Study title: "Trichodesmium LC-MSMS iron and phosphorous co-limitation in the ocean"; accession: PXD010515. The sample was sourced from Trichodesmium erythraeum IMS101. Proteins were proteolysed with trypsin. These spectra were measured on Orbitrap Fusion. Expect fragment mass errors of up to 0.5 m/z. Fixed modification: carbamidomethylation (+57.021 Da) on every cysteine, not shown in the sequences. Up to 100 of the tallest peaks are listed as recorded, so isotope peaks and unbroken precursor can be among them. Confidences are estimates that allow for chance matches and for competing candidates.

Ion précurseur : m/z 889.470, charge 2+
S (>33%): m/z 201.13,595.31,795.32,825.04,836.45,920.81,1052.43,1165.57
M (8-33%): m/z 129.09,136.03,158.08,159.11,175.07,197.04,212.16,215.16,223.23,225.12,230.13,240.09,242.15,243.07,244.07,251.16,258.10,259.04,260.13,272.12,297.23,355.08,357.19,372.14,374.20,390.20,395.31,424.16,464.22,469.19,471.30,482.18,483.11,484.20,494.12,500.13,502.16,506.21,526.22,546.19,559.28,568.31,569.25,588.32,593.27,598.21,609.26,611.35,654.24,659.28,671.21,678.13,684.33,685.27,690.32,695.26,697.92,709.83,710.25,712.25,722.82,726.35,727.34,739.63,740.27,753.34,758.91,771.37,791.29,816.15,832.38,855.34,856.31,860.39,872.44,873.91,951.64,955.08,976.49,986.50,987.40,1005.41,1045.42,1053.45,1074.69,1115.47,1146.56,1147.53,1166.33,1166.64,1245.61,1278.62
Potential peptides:
- QLEELLTDFTVVSQR - confident, 99%
Calculated monoisotopic mass: 1776.9258 Da
Share of listed intensity explained: 23%
Cleavages seen: 9 of 14
Protein's organism: Trichodesmium erythraeum
Observed mass: 1776.925 Da
Residues whose order the peaks leave open: Q1-L2, F9-T10, S13-Q14
Assignments: y9 = 1052.43 | y10 = 1165.57 | y7 = 836.45 | b5-H2O = 595.31 | y3-H2O = 372.14 | y9 isotope = 1053.45 | b6 = 726.35 | b4-NH3 = 483.11 | y1 = 175.07 | b4 = 500.13 | b4-H2O = 482.18 | y11 = 1278.62 | b2-NH3 = 225.12 | y5 = 588.32 | b2 = 242.15 | y8 = 951.64 | y1-NH3 = 158.08 | y3 = 390.20